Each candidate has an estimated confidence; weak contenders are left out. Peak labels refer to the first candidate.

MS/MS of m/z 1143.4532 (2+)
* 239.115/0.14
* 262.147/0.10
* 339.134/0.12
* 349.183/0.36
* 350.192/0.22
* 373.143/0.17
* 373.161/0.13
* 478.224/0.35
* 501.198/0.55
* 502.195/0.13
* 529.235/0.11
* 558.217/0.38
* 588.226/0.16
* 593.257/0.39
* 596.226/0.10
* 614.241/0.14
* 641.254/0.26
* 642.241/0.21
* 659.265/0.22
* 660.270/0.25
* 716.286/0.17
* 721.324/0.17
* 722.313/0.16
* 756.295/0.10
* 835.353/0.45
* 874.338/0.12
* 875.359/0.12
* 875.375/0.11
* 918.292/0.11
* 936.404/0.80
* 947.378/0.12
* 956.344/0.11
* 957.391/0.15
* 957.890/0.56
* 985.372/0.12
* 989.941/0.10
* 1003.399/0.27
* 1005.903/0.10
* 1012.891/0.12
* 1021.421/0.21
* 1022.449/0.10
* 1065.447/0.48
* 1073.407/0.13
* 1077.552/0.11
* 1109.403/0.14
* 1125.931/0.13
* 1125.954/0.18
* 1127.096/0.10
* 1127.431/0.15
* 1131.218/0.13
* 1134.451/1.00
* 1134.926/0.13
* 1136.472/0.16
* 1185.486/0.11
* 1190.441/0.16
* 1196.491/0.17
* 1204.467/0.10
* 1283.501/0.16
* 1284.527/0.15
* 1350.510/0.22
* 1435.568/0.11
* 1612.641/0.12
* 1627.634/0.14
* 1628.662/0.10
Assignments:
1134.451  parent-H2O²⁺
936.404  y8
501.198  b4
835.353  y7
593.257  y5
558.217  b5
349.183  y3
478.224  y4
1350.510  b12
1021.421  y18²⁺
721.324  y6
373.143  b3
716.286  b7
1190.441  b11-NH3
957.391  y17²⁺
1134.926  parent-NH3²⁺
956.344  b9-NH3
262.147  y2
Leading candidate: DEQQGASNE[Methyl]SM[Oxidation]E[Methyl]TNQDESSR
Posterior probability: 85%
Lower-ranked matches: anything else (prob. 15%)
Elemental formula: C85H136N28O44S | Monoisotopic mass: 2284.8986 Da | Mass error: -2.9 ppm | Explained intensity: 45% | Backbone bonds with an ion: 12 of 19 | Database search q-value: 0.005 | From protein: 26S proteasome non-ATPase regulatory subunit 1/RPN2 N-terminal domain-containing protein (EDS130_LOCUS19404, A0A815YI98) | Order not fixed by the main ion series: D1-E2, A6-S7, N8-E12, S19-R20

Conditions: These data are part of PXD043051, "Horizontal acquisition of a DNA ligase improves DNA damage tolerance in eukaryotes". Origin (species): Adineta vaga. Peptides were generated by digestion with trypsin. These spectra were measured on timsTOF Pro.